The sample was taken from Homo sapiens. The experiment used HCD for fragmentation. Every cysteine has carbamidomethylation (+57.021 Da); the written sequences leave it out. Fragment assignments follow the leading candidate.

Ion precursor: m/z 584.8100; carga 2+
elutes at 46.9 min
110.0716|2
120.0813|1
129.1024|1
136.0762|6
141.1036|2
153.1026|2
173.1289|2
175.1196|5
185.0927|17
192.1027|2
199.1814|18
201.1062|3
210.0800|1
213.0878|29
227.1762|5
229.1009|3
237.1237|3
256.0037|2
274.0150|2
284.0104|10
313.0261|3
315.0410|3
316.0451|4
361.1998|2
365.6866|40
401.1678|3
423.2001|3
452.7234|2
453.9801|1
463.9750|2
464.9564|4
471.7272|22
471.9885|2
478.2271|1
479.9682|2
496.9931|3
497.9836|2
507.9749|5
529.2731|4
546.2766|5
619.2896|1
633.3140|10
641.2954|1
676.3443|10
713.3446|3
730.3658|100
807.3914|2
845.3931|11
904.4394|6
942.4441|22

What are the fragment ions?
  175.1196 y(1)
  361.1998 y(2)
  546.2766 y(4)
  633.3140 y(5)
  730.3658 y(6)
  365.6866 y(6)²⁺
  845.3931 y(7)
  423.2001 y(7)²⁺
  942.4441 y(8)
  471.7272 y(8)²⁺
  227.1762 b(2)
  713.3446 y(6)-NH3
  199.1814 a(2)
  185.0927 PS internal
  213.0878 PD internal

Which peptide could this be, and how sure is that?
LLPDPSGQWR (prob. 0.99)

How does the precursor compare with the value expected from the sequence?
m/z (calc) = 584.8091; error = +1.5 ppm.